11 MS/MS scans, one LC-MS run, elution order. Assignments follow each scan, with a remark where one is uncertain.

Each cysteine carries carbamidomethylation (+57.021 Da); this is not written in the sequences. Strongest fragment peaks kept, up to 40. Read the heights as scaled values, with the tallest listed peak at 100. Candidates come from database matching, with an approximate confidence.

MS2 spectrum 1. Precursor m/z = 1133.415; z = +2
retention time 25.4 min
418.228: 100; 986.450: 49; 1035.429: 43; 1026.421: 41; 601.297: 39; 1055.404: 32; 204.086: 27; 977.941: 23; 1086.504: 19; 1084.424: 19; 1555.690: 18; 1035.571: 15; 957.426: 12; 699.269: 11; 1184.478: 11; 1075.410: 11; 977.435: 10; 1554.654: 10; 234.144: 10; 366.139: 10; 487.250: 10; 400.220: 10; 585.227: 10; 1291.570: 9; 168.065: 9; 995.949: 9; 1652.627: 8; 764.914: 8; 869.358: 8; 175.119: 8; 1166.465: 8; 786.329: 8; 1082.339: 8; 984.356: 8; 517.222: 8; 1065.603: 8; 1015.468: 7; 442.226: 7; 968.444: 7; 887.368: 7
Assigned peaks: 234.144 y_2, 400.220 y_4-18, 418.228 y_4, 487.250 y_5-98, 517.222 b_6, 585.227 y_5, 601.297 y_6-98, 699.269 y_6, 786.329 b_9-98, 887.368 b_10-98, 984.356 y_9-98, 1015.468 b_11-98, 1055.404 y_10-98, 1082.339 y_9, 1084.424 precursor-98^2, 1086.504 b_12-98, 1166.465 b_12-18, 1184.478 b_12
Call: AGSAETES(ph)ATKAS(ph)TDNS(ph)PSSK
Confidence: 0.35
Lower-ranked matches: AGSAETES(ph)ATKAST(ph)DNS(ph)PSSK [0.20]; AGSAETESAT(ph)KAS(ph)TDNS(ph)PSSK [0.10]; AGSAETESAT(ph)KAST(ph)DNS(ph)PSSK [0.05]
Localization is not certain.
Neutral mass: 2264.815 Da

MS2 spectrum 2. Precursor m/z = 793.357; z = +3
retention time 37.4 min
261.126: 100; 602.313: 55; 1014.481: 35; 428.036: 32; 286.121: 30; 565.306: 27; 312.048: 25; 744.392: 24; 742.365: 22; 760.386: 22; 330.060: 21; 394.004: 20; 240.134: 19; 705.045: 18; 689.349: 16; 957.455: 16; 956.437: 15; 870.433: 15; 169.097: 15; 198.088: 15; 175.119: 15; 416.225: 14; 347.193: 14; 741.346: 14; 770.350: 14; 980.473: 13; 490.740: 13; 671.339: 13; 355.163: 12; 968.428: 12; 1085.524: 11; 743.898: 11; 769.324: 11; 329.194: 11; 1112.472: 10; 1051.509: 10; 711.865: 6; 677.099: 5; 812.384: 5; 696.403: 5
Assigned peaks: 198.088 b_3-18, 240.134 internal APA, 347.193 y_3, 355.163 internal PAAD, 602.313 y_6, 671.339 y_7-98, 742.365 y_8-98, 769.324 y_7, 870.433 y_10-98, 956.437 b_10, 957.455 y_11-98, 968.428 y_10, 1014.481 y_12-98, 1085.524 y_13-98, 1112.472 y_12
Call: GSAPAADKEEPAAAGSGAAS(ph)PSAAEK
Confidence: 0.65
Lower-ranked matches: GSAPAADKEEPAAAGS(ph)GAASPSAAEK [0.20]
Localization is not certain.
Neutral mass: 2377.049 Da

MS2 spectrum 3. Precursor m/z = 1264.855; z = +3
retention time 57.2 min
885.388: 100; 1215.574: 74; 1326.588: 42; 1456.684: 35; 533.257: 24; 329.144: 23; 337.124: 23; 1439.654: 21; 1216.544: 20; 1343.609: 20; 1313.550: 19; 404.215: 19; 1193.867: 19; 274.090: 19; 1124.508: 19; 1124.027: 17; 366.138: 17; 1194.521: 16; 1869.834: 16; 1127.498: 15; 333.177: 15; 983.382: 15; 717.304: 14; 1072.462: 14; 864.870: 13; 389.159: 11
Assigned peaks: 329.144 b_3, 333.177 y_3, 404.215 y_4, 533.257 y_5, 717.304 y_7-98, 885.388 y_9-98, 983.382 y_9, 1326.588 b_12-17, 1343.609 b_12, 1439.654 b_13-17, 1456.684 b_13
Call: QAEVANQETKEDLPAENGETKTEES(ph)PAS(ph)DEAGEK isolated at M+1
Confidence: 0.40
Lower-ranked matches: QAEVANQETKEDLPAEN(deam)GET(ph)KTEESPAS(ph)DEAGEK [0.10]
Neutral mass: 3791.543 Da (M+1 peak)

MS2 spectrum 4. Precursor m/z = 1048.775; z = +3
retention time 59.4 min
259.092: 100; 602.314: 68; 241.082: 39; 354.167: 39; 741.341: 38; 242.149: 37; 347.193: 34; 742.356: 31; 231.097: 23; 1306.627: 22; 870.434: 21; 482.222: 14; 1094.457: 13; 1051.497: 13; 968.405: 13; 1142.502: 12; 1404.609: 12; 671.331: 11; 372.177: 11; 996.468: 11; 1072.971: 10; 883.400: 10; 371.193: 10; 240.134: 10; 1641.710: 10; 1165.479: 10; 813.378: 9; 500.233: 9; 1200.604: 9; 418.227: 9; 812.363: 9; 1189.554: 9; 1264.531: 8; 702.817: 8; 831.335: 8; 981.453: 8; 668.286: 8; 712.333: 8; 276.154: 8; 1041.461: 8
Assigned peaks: 231.097 a_2, 240.134 internal APA, 241.082 b_2-18, 242.149 internal LQ, 259.092 b_2, 276.154 y_2, 347.193 y_3, 354.167 b_3-18, 371.193 internal ELQ, 372.177 b_3, 418.227 y_4, 482.222 b_4-18, 500.233 b_4, 602.314 y_6, 668.286 b_6-17, 671.331 y_7-98, 702.817 y_16-98^2, 812.363 b_16-17^2, 870.434 y_10-98, 968.405 y_10, 1072.971 y_23-98^2, 1094.457 y_12-98, 1165.479 y_13-98, 1404.609 y_16-98
Call: EELQANGSAPAADKEEPAAAGS(ph)GAAS(ph)PSAAEK isolated at M+2
Confidence: 0.75
Lower-ranked matches: EELQAN(deam)GS(ph)APAADKEEPAAAGSGAAS(ph)PSAAEK isolated at M+1 [0.15]
Neutral mass: 3143.303 Da (M+2 peak)

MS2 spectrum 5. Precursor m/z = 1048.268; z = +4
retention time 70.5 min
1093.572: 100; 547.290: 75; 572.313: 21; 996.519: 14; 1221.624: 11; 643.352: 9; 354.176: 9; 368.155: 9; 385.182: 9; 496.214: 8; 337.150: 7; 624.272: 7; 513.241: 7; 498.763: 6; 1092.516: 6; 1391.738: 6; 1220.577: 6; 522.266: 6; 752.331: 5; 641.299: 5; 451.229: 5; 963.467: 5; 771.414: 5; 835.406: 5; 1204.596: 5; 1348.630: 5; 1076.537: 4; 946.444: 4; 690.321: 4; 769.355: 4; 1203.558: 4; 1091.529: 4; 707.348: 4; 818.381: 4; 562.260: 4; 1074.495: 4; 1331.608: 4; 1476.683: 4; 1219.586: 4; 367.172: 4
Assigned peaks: 337.150 b_3-17, 354.176 b_3, 385.182 internal QQQ, 451.229 b_4, 498.763 y_9^2, 513.241 internal QQQQ, 522.266 internal PPQQA, 547.290 y_10^2, 562.260 b_5-17, 572.313 y_5, 643.352 y_6, 690.321 b_6-17, 707.348 b_6, 771.414 y_7, 818.381 b_7-17, 835.406 b_7, 946.444 b_8-17, 963.467 b_8, 996.519 y_9, 1074.495 b_9-17, 1076.537 y_10-17, 1091.529 b_9, 1093.572 y_10, 1204.596 y_11-17, 1219.586 b_10, 1221.624 y_11, 1331.608 b_11-17, 1348.630 b_11, 1391.738 y_13, 1476.683 b_12
Call: QPQPQQQQQQQ(deam)QQQQQQQQQQGLGLQPPQQAPTQAR
Confidence: 0.35
Lower-ranked matches: QPQPQQQQQQ(deam)QQQQQQQQQQQGLGLQPPQQAPTQAR [0.15]; QPQPQQQQQ(deam)QQQQQQQQQQQQGLGLQPPQQAPTQAR [0.15]; QPQPQQQQQQQQQQQQQQQQQGLGLQPPQQAPTQAR isolated at M+1 [0.05]
Neutral mass: 4189.043 Da

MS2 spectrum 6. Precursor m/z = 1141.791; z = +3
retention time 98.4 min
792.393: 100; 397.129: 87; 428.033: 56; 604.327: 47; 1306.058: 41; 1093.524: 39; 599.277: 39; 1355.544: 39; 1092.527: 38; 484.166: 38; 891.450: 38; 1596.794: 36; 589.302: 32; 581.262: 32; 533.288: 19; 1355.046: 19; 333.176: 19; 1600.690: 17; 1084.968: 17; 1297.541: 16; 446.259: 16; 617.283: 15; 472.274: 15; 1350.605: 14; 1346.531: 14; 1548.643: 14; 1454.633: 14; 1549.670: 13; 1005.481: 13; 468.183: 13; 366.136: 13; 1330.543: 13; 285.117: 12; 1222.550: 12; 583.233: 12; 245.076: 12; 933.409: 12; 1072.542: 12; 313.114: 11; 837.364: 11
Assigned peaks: 285.117 b_3-18, 333.176 y_3, 446.259 y_4, 533.288 y_5, 599.277 b_7-18, 604.327 y_6, 617.283 b_7, 792.393 y_8, 891.450 y_9, 1005.481 y_10, 1092.527 y_11, 1093.524 y_11 13C, 1350.605 y_13, 1549.670 b_16-98
Call: SSQGGSLPSEENGHS(ph)LEES(ph)EESNVGMASLGEK isolated at M+1
Confidence: 0.25
Lower-ranked matches: SSQGGSLPS(ph)EEN(deam)GHS(ph)LEESEESNVGMASLGEK [0.20]; SSQGGSLPS(ph)EENGHSLEES(ph)EESNVGMASLGEK isolated at M+1 [0.20]; SSQGGSLPS(ph)EENGHS(ph)LEESEESNVGMASLGEK isolated at M+1 [0.05]
Neutral mass: 3422.351 Da (M+1 peak)

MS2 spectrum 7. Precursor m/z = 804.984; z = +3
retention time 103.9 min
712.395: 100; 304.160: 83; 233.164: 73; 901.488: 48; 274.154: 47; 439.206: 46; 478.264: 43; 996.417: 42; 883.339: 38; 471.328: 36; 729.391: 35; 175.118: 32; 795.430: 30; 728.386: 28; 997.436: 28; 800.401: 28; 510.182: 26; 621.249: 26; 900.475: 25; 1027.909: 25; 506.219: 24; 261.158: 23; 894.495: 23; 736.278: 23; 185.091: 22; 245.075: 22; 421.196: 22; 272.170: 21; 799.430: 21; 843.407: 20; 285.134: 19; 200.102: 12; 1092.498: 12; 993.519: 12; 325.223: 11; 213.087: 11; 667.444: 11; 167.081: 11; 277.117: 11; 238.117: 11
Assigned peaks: 175.118 y_1, 233.164 a_2, 261.158 b_2, 304.160 y_2, 506.219 y_4, 621.249 y_5, 736.278 y_6, 883.339 y_7, 996.417 y_8
Call: LFDEEEDS(ph)NEKLFDDSDER isolated at M+1
Confidence: 0.60
Lower-ranked matches: LFDEEEDS(ph)N(deam)EKLFDDSDER [0.30]
A deamidated peptide is hard to tell from a heavier isotope of the unmodified one.
Neutral mass: 2411.930 Da (M+1 peak)

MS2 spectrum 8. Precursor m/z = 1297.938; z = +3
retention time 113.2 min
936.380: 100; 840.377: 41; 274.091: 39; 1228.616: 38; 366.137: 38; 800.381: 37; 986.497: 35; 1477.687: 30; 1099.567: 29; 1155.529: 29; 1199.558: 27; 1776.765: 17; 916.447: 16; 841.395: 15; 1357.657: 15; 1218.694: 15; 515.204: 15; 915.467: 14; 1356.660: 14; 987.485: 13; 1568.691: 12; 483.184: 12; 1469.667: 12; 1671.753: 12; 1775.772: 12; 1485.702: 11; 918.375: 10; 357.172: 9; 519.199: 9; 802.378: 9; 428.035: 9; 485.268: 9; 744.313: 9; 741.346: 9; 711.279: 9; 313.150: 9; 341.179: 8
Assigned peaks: 313.150 internal PQS, 341.179 internal PDK, 485.268 b_5, 515.204 internal PQSSD, 519.199 y_6-18, 711.279 y_8, 802.378 b_8, 915.467 b_9, 918.375 y_10-18, 936.380 y_10, 986.497 b_10, 1099.567 b_11, 1228.616 b_12, 1356.660 b_14, 1357.657 b_14 13C, 1477.687 b_30^2, 1485.702 b_15, 1776.765 y_18
Call: KLAGDMGELALEGAEGQVEGSAPDKEAGN(deam)QPQSSDGTASS isolated at M+2
Confidence: 0.40
Lower-ranked matches: KLAGDMGELALEGAEGQVEGSAPDKEAGNQPQSSDGTASS isolated at M+3 [0.25]; KLAGDMGELALEGAEGQVEGSAPDKEAGNQ(deam)PQSSDGTASS isolated at M+2 [0.10]; KLAGDMGELALEGAEGQ(deam)VEGSAPDKEAGNQPQSSDGTASS isolated at M+2 [0.10]
A deamidated peptide is hard to tell from a heavier isotope of the unmodified one.
Neutral mass: 3890.792 Da (M+2 peak)

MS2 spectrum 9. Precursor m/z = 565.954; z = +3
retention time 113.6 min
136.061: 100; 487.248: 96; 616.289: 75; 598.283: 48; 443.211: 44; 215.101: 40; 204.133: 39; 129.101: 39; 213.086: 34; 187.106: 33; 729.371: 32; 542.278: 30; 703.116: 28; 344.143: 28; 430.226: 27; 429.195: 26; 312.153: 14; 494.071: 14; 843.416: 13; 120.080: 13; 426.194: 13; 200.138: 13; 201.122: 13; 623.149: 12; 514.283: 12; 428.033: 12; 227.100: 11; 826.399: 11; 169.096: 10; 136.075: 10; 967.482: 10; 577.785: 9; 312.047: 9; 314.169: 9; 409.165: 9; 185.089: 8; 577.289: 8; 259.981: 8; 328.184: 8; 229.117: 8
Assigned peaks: -
Call: no peptide assigned
Neutral mass: 1694.840 Da

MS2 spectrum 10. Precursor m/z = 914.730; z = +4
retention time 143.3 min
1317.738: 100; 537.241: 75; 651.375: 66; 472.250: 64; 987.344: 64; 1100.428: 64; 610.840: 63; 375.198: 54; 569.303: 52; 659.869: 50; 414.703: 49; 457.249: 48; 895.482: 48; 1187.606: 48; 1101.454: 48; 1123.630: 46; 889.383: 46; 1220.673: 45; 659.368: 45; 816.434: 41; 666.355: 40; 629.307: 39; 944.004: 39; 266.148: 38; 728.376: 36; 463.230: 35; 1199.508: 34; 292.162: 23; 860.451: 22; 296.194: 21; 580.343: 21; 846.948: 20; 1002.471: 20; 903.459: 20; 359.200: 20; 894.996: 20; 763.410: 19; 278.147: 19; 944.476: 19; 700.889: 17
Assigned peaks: 266.148 internal APP, 292.162 internal PPP, 296.194 internal PVV, 457.249 y_9^2, 610.840 y_12^2, 659.368 y_13^2, 659.869 y_13^2 13C, 700.889 y_14-98^2, 816.434 y_8, 846.948 y_16^2, 894.996 y_18-98^2, 895.482 y_9-18, 944.004 y_18^2, 1123.630 y_11, 1187.606 b_12, 1220.673 y_12, 1317.738 y_13
Call: NLPVVAPPAPCAPPPPPPPPPPT(ph)PPPLPPASVLSDK
Confidence: 0.90
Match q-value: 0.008
Neutral mass: 3654.891 Da

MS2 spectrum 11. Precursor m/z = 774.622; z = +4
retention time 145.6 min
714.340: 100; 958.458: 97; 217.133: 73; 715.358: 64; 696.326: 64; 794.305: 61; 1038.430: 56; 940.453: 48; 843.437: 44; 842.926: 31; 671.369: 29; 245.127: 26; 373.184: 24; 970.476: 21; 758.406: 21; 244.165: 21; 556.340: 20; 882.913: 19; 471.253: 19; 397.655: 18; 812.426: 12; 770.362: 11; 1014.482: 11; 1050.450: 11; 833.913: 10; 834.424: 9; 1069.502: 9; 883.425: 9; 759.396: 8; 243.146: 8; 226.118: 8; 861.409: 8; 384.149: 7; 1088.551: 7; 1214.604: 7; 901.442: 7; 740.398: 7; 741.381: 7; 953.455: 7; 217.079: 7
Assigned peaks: 217.133 internal PF-28, 226.118 internal QP, 243.146 internal NK, 244.165 y_2, 245.127 internal PF, 373.184 internal PFQ, 384.149 internal PGND, 397.655 y_7^2, 471.253 internal NKLD, 556.340 b_5, 671.369 b_6, 696.326 y_7-98, 714.340 y_13-98^2, 740.398 b_7-18, 741.381 b_7-17, 758.406 b_7, 794.305 y_7, 833.913 b_15-18^2, 834.424 b_15-17^2, 842.926 b_15^2, 940.453 y_9-98, 953.455 b_9-17, 970.476 b_9, 1038.430 y_9, 1214.604 b_11
Call: SINKLDSPDPFKLNDPFQPFPGNDS(ph)PK isolated at M+1
Confidence: 0.85
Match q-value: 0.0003
Neutral mass: 3094.459 Da (M+1 peak)

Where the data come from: The study's record names Macaca mulatta and Rattus norvegicus. Recorded for this sample: material: dorsolateral prefrontal cortex; time: 7 years of age; age group: young; extract: heat-stable fraction, TiO2 phosphopeptide enrichment. The proteins underwent trypsin digestion. The spectra were recorded on Q Exactive.